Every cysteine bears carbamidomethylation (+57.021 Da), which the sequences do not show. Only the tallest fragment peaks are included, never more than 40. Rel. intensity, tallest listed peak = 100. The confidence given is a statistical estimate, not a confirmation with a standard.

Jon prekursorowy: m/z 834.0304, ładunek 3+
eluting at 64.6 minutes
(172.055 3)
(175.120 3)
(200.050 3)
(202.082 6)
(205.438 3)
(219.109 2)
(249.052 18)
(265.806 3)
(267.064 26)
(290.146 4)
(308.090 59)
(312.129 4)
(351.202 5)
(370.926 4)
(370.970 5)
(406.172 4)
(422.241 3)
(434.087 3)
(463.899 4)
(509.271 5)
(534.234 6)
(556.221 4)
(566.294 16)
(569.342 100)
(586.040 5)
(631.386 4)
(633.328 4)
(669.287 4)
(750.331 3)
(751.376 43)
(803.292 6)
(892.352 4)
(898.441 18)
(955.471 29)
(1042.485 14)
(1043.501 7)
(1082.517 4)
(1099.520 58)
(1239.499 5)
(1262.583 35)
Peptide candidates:
  NSQGFSSSSNNQYGSGFGQGSAGFK	very high, 99%
Modifications: none
Formula: C105H150N32O40
Precursor mass error: +0.3 ppm
Intensity explained: 46%
Backbone bonds with an ion: 12 of 24
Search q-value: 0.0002
Species: Ixodes scapularis
Measured neutral mass: 2499.069 Da
Order not shown by the fragments: N1-S2, Q3-F5, S6-Q12, G18-Q19, G23-K25
Fragment annotation: 351.202 = y3; 422.241 = y4; 509.271 = y5; 566.294 = y6; 751.376 = y8; 898.441 = y9; 955.471 = y10; 1042.485 = y11; 1099.520 = y12; 1262.583 = y13; 202.082 = b2; 534.234 = b5; 312.129 = b3-18; 406.172 = NQY internal

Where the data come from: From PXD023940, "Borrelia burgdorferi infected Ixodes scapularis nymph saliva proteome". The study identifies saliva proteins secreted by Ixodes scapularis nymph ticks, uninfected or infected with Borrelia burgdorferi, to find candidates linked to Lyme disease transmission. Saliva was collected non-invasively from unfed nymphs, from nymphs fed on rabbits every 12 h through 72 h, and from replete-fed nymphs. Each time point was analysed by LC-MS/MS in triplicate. Saliva collected into 2% pilocarpine-PBS; about 2 µg protein digested in-solution with trypsin in 2 M urea, reduced with TCEP, alkylated with iodoacetamide; nanoflow LC-MS/MS on a Q Exactive; spectral counting (NSAF). Digestion: trypsin. The mass spectrometer used for acquisition was Q Exactive.